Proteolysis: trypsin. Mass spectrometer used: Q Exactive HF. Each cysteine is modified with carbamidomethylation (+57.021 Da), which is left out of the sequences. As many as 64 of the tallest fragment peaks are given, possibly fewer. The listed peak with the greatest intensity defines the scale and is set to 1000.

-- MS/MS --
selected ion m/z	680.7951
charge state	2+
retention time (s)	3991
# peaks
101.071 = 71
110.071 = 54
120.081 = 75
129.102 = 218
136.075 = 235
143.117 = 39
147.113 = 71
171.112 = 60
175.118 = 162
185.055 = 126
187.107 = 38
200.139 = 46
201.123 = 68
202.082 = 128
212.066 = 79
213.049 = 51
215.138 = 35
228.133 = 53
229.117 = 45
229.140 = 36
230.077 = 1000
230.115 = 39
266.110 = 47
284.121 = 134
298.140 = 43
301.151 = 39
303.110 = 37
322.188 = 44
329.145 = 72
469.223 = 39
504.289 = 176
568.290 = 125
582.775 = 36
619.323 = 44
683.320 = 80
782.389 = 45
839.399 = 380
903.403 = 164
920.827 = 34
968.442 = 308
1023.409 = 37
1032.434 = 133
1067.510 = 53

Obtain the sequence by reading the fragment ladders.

A precursor at m/z 680.7951 with charge 2+ means a neutral mass of 1359.576 Da.

y ladder as read from the C-terminus, with water plus a proton (19.018) as the base:
y1 175.118: +156.100 = R
y2 322.188: +147.070 = F
y3 469.223: +147.035 = M(+15.99)
y4 568.290: +99.067 = V
y5 683.320: +115.030 = D
y7 903.403: +220.083 = perhaps G + Y (order unknown)
y8 1032.434: +129.031 = E
From the final y ion to the whole peptide (MH+): 328.15 = a gap that this step does not resolve

b ions read from the N-terminal end; the starting point is a proton (1.007):
b2 230.077: +229.070 = perhaps D + N (order unknown)
b3 329.145: +99.068 = V

Reading, N- to C-terminus: [229.070]VE[220.083]DVM[Oxidation]FR (unresolved stretches are given as masses).

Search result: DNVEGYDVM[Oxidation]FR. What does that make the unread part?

229.070: DN, 229.070 by calculation
220.083: GY, 220.085 by calculation
The peptide's calculated mass is 1359.577 Da.

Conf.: near certain, 99%
Annotation: y(1) at 175.118, y(2) at 322.188, y(3) at 469.223, y(4) at 568.290, y(5) at 683.320, y(7) at 903.403, y(8) at 1032.434, b(2) at 230.077, b(3) at 329.145, y(4)-CH4SO at 504.289, y(5)-CH4SO at 619.323, y(6)-CH4SO at 782.389, y(7)-CH4SO at 839.399, y(8)-CH4SO at 968.442, y(9)-CH4SO at 1067.510, b(2)-H2O at 212.066, b(2)-NH3 at 213.049, a(2) at 202.082, a(3) at 301.151, internal VE-CO at 201.123, internal VE at 229.117, imm F at 120.081, imm Y at 136.075